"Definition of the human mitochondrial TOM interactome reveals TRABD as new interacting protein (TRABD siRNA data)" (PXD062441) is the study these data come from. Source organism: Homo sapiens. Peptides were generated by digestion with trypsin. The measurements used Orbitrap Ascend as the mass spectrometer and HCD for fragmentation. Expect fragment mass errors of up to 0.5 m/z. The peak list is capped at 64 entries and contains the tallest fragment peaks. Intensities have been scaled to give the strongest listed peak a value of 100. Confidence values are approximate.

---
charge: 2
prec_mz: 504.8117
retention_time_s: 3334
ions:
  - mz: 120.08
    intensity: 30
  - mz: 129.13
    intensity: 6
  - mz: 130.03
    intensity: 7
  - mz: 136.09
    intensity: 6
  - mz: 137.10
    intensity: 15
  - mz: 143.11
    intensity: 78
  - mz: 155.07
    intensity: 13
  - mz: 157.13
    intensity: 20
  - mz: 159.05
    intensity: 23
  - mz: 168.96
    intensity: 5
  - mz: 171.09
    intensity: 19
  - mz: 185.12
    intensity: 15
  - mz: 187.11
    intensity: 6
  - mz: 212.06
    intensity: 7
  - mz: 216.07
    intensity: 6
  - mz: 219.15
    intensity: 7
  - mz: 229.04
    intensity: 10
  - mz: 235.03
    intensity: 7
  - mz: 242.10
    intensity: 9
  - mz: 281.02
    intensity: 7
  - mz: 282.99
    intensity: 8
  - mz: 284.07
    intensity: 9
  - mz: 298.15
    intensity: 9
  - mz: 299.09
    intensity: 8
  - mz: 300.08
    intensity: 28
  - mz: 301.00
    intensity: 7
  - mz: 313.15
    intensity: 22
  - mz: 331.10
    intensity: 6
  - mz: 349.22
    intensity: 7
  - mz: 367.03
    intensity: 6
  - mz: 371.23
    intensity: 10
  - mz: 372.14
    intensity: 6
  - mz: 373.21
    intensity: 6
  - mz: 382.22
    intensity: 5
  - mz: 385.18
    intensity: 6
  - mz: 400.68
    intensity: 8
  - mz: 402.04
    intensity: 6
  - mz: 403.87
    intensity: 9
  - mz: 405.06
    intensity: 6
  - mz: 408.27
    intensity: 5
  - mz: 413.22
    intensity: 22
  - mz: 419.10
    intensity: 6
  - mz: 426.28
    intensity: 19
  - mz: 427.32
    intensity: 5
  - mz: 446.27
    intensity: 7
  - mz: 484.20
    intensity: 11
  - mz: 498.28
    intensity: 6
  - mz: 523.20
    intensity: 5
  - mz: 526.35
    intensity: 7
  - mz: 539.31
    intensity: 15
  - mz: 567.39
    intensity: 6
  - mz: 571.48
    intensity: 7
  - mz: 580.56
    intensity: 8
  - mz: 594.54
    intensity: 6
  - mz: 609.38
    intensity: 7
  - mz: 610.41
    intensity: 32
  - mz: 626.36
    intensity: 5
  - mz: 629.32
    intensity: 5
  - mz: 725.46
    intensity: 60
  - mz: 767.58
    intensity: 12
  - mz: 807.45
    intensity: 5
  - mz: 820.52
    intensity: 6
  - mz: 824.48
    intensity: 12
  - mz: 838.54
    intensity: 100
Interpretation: AVLDALLASK[Label:13C(6)15N(2)] (confidence 0.99)
Chemical formula: C39[13C]6H81N9[15N]2O14 | Calculated monoisotopic mass: 1007.6106 Da | Precursor error: -1.8 ppm | Intensity explained: 51% | Bonds covered: 8 of 9 | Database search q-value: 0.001 | Organism: Homo sapiens | Neutral mass: 1007.609 Da | Residues whose order the peaks leave open: A1-V2
Fragment matches:
ion	m/z
y8	838.54
a2	143.11
y7	725.46
y6	610.41
y3	313.15
y4	426.28
b2	171.09
y1-H2O	137.10
y5	539.31
y1	155.07
b8	767.58
a4	371.23
y2	242.10
b3	284.07
y8-H2O	820.52
y4-H2O	408.27
y4 13C	427.32